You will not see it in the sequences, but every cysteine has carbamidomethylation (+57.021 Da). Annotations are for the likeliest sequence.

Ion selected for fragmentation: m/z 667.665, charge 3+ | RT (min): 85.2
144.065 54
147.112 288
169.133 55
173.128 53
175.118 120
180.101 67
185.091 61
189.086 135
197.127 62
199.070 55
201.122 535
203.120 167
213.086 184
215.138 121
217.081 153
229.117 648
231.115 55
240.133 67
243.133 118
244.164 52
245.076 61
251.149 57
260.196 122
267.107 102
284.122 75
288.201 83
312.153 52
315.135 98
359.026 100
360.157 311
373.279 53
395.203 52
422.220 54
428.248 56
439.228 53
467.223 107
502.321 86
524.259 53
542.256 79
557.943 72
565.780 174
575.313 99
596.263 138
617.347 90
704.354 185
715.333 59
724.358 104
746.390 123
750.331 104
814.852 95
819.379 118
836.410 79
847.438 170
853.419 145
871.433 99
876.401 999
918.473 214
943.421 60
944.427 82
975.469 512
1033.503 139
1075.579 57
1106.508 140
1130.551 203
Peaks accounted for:
147.11 y1
918.47 y8
1130.55 y10
565.78 y10(2+)
847.44 y7
217.08 b2
853.42 b7-H2O
1033.50 y9
596.26 b5
189.09 a2
746.39 y6
260.20 y2
467.22 b4
750.33 b13(2+)
724.36 b6
871.43 b7
814.85 b14(2+)
617.35 y5
502.32 y4
542.26 b9(2+)
836.41 y14(2+)
284.12 internal PDA
557.94 y14(3+)
199.07 b2-H2O
439.23 a4
373.28 y3
312.15 b3-H2O
395.20 internal HEK
Rank 1: DTLHEKFPDATEDELLK
Confidence: 0.99
Modifications: none
Formula: C88H137N21O32
Share of listed intensity explained: 36%
Bond coverage: 15 of 16
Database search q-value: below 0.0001
Neutral mass: 1999.973 Da
Residues whose order the peaks leave open: D1-T2
Apparently also in the isolation window: DLMVGDEASELR (2+, m/z 667.82): y1 175.12, b2 229.12, y2 288.20, b3 360.16, y5 575.31, y6 704.35, y7 819.38, y8 876.40, y9 975.47, y10 1106.51

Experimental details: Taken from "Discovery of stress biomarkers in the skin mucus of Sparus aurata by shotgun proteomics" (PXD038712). organism=Sparus aurata. Gilthead seabream were exposed to mild and more intense levels of different stressors (overcrowding, repeated net-handling, hypoxia) in triplicate tanks, with four fish per tank sampled. Skin mucus proteomes were profiled by shotgun proteomics to find minimally invasive stress biomarkers and stress-related pathway changes. Sample details: material: skin mucus; treatment: hypoxia. Cleaved with trypsin. The measurements were made on Q Exactive.